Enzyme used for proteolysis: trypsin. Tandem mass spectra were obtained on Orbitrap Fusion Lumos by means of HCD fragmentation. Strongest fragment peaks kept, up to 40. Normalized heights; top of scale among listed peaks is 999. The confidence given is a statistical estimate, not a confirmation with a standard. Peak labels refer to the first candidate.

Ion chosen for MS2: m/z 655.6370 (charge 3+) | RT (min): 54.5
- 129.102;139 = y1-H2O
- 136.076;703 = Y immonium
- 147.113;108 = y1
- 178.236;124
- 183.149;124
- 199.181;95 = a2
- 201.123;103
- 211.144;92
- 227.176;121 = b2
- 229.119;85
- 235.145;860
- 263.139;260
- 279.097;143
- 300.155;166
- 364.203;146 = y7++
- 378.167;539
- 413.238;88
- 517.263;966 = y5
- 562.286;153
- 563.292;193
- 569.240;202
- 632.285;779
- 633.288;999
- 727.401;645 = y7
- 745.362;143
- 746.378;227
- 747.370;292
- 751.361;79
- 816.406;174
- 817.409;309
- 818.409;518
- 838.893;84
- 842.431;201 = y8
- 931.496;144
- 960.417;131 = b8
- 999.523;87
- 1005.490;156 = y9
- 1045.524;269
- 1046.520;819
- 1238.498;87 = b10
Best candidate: ILENDC[Carbamidomethyl]SQYDPIPGSEK
Conf.: strong
Formula: C83H129N21O32S; Monoisotopic mass: 1963.8833 Da; Error: +3.0 ppm; Neutral mass: 1963.889 Da; Residues whose order the peaks leave open: E3-Q8, P11-I12, P13-E16